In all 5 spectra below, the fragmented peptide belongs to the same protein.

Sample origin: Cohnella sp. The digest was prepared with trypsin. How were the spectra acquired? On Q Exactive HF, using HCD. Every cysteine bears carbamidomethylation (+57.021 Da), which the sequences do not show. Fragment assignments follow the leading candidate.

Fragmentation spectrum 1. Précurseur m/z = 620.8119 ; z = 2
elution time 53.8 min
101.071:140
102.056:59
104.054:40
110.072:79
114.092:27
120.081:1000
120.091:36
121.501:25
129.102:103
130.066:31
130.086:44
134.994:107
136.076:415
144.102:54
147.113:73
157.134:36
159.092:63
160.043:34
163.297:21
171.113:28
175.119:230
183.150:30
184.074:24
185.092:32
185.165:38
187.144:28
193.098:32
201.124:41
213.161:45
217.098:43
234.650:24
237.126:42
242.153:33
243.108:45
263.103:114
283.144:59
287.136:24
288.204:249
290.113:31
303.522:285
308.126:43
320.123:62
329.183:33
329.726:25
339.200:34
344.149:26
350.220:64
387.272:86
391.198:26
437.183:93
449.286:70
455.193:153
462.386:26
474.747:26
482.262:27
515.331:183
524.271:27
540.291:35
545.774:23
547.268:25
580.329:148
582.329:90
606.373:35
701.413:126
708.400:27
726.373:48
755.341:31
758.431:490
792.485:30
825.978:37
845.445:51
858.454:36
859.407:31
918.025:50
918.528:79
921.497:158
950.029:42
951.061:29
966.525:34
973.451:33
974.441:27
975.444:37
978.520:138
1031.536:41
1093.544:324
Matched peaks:
101.07  imm(Q)
120.08  imm(F)
136.08  imm(Y)
159.09  imm(W)
175.12  y1
185.17  VL-28 internal
213.16  VL internal
263.10  b2
288.20  y2
320.12  b3
387.27  y3
515.33  y4
701.41  y5
758.43  y6
921.50  y7
978.52  y8
1093.54  y9
Interpretation: FDGYGWQVLR
Assignment confidence: 99%

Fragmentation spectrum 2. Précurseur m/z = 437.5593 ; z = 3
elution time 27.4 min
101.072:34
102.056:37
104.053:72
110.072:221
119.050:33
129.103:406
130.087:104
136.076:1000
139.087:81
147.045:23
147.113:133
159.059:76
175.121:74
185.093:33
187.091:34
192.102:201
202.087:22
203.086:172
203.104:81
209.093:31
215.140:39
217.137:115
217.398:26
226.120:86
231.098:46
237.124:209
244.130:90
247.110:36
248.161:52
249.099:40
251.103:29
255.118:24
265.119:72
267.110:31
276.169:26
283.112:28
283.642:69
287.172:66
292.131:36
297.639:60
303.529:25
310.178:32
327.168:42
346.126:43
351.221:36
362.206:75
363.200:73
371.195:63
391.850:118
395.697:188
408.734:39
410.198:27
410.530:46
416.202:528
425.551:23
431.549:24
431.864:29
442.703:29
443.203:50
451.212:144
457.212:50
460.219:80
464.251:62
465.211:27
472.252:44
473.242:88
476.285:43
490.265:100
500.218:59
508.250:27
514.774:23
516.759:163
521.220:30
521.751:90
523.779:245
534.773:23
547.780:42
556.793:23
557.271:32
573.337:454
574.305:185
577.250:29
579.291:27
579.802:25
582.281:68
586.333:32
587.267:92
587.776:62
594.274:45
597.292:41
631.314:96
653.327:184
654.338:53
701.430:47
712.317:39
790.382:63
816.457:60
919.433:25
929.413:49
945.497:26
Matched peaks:
102.06  imm(E)
136.08  imm(Y)
175.12  y1
237.12  a2
247.11  b2-18
265.12  b2
276.17  y2
287.17  y5^2+
346.13  TED internal
351.22  y6^2+
363.20  y3
408.73  y7^2+
464.25  y8-18^2+
476.29  y4
514.77  y9-18^2+
523.78  y9^2+
573.34  y5
574.31  y10^2+
701.43  y6
816.46  y7
945.50  y8
Interpretation: YTTEDKPLSTR
Assignment confidence: 99%

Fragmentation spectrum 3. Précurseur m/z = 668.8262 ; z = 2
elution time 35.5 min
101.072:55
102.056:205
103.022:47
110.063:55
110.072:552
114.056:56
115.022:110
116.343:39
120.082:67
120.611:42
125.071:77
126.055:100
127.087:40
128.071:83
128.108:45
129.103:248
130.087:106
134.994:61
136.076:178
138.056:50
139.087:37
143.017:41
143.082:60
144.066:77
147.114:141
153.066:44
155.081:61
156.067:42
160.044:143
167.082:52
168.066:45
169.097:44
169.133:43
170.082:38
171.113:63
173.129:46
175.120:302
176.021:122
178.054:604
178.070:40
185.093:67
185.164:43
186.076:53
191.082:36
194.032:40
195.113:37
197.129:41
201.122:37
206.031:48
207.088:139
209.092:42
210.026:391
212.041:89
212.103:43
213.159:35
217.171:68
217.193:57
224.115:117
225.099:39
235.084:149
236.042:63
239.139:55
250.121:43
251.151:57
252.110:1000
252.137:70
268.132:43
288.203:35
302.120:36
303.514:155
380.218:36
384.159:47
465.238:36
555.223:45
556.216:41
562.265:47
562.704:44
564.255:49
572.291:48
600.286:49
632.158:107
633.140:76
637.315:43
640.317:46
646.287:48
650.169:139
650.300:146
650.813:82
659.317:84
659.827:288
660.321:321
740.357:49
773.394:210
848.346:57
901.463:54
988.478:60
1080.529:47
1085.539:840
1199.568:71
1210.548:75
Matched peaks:
101.07  imm(Q)
110.07  imm(H)
175.12  y1
224.12  a2
235.08  b2-17
252.11  b2
564.26  b5
572.29  y4-17
600.29  y10^2+
659.32  y5-17
659.83  parent-18^2+
660.32  parent-17^2+
773.39  y6
901.46  y7
988.48  y8
1085.54  y9
1199.57  y10
Interpretation: HNPSQPSWIDR
Assignment confidence: 99%

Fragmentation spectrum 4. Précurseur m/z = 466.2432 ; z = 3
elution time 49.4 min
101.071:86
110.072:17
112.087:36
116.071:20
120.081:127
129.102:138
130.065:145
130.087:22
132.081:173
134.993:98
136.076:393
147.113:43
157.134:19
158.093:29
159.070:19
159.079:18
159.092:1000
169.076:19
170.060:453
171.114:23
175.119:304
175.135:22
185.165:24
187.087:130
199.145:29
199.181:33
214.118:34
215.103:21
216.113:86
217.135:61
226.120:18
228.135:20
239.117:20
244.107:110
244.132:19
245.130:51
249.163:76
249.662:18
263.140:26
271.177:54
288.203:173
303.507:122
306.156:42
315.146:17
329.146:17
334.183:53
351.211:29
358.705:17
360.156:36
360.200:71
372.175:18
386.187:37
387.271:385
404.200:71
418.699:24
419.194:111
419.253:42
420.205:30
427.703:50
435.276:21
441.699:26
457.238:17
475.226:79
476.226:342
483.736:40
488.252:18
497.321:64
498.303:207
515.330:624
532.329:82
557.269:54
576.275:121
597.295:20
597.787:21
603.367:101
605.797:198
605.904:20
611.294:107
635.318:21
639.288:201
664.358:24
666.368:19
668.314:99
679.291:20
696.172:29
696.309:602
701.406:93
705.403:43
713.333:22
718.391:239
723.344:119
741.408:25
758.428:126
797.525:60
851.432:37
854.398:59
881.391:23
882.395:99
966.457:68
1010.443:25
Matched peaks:
101.07  imm(Q)
112.09  imm(R-17)
120.08  imm(F)
136.08  imm(Y)
158.09  y1-17
159.09  imm(W)
175.12  y1
216.11  GW-28 internal
228.14  QV internal
244.11  GW internal
271.18  y2-17
288.20  y2
315.15  WQ internal
351.21  y5^2+
387.27  y3
441.70  b7^2+
476.23  b4
497.32  y4-18
498.30  y4-17
515.33  y4
611.29  a5
639.29  b5
668.31  a6
696.31  b6
701.41  y5
741.41  y6-17
758.43  y6
854.40  a7
882.40  b7
1010.44  b8
Interpretation: RFDGYGWQVLR
Assignment confidence: 99%
Probable second peptide in the scan: WPFDKFTDANR, 3+, precursor 466.23. Ions: y3 360.20, y4 475.23, y5 576.28, y6 723.34, y7 851.43, y8 966.46

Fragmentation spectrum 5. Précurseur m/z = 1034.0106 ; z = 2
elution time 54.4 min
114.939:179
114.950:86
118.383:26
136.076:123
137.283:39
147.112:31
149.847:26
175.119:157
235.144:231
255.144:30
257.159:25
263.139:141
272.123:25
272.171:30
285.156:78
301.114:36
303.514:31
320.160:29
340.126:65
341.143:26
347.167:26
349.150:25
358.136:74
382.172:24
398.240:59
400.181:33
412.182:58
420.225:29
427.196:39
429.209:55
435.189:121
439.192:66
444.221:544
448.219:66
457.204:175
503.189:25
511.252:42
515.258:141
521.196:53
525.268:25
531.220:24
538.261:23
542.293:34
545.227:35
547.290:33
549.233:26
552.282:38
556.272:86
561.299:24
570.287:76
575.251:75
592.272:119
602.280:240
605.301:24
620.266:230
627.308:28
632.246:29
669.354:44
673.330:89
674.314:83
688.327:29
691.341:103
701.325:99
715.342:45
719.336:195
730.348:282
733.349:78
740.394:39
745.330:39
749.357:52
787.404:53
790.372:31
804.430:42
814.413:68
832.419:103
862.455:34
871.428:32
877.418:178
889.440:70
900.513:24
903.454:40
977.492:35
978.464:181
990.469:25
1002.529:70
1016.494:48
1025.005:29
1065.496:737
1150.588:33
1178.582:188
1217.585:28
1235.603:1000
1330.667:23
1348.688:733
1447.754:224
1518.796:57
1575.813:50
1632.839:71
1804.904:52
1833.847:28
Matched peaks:
136.08  imm(Y)
175.12  y1
235.14  a2
263.14  b2
272.12  VGD internal
285.16  GGAV internal
301.11  DGGA internal
320.16  b3
341.14  APGD internal
347.17  y3
427.20  y4-17
435.19  b4
444.22  y4
515.26  y5
531.22  b6-18
549.23  b6
592.27  a7
620.27  b7
673.33  y7
691.34  a8
701.33  b8-18
719.34  b8
730.35  y8
804.43  a9
814.41  b9-18
832.42  b9
871.43  b10-18
877.42  y9
889.44  b10
978.46  y10
1002.53  b11
1025.01  parent-18^2+
1065.50  y11
1178.58  y12
1217.59  y13-18
1235.60  y13
1330.67  y14-18
1348.69  y14
1447.75  y15
1518.80  y16
1575.81  y17
1632.84  y18
Interpretation: YVGDGGAVLGISTFGASAPGDR
Assignment confidence: 99%

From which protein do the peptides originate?
Transketolase (tkt, A0ABT6TK61, Cohnella hashimotonis).

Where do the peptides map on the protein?
HNPSQPSWIDR (52-62), RFDGYGWQVLR (209-219), FDGYGWQVLR (210-219), YTTEDKPLSTR (353-363), YVGDGGAVLGISTFGASAPGDR (629-650).

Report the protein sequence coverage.
The coverage comes to 55 of 670 residues, or 8%.